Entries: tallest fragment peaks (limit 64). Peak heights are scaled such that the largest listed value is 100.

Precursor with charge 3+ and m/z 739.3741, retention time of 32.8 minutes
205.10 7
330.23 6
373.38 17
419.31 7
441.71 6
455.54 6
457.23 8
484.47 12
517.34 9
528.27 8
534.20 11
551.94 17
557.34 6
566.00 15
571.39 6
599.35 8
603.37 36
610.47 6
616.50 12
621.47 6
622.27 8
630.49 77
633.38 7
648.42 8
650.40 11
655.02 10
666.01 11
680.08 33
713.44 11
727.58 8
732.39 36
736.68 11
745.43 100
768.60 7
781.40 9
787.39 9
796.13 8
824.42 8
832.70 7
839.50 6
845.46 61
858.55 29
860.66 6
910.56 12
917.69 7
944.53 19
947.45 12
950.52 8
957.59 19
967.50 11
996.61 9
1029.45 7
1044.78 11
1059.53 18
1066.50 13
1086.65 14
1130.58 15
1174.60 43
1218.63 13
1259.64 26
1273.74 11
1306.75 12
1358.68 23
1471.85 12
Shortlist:
- KALEAHMEGYEVLPMVEAAK (secure)
Theoretical neutral mass: 2215.1017 Da
Precursor mass error: -0.6 ppm
Share of listed intensity explained: 52%
Cleavages seen: 11 of 19
Neutral mass: 2215.100 Da
Order not fixed by the main ion series: A2-H6, V16-K20
What each peak is:
205.10 7 ?
330.23 6 ?
373.38 17 y7(2+)
419.31 7 ?
441.71 6 ?
455.54 6 ?
457.23 8 ?
484.47 12 b9(2+)
517.34 9 y5
528.27 8 ?
534.20 11 ?
551.94 17 ?
557.34 6 ?
566.00 15 b10(2+)
571.39 6 ?
599.35 8 ?
603.37 36 ?
610.47 6 ?
616.50 12 y11-H2O(2+)
621.47 6 b11-H2O(2+)
622.27 8 ?
630.49 77 b11(2+)
633.38 7 b6-NH3
648.42 8 y6
650.40 11 b6
655.02 10 ?
666.01 11 ?
680.08 33 b12(2+)
713.44 11 ?
727.58 8 ?
732.39 36 ?
736.68 11 b13(2+)
745.43 100 y7
768.60 7 ?
781.40 9 b7
787.39 9 ?
796.13 8 ?
824.42 8 ?
832.70 7 ?
839.50 6 ?
845.46 61 ?
858.55 29 y8
860.66 6 ?
910.56 12 b8
917.69 7 ?
944.53 19 ?
947.45 12 ?
950.52 8 b9-NH3
957.59 19 y9
967.50 11 b9
996.61 9 ?
1029.45 7 ?
1044.78 11 y19(2+)
1059.53 18 ?
1066.50 13 ?
1086.65 14 y10
1130.58 15 b10
1174.60 43 ?
1218.63 13 ?
1259.64 26 b11
1273.74 11 ?
1306.75 12 y12
1358.68 23 b12
1471.85 12 b13

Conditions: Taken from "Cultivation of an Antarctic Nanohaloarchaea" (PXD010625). Sample conditions: run type: fraction series; organism: Candidatus Nanohaloarchaeum antarcticus with Halorubrum lacusprofundi (enrichment co-culture); material: cells (whole cell protein extract); extract: SDS-PAGE gel slice, in-gel trypsin digest; fraction: gel slice 52-95 kDa. The protein sample was treated with trypsin for digestion. Mass spectrometer: Orbitrap Fusion Lumos. Low-resolution MS/MS; allow 0.5 m/z on fragment masses.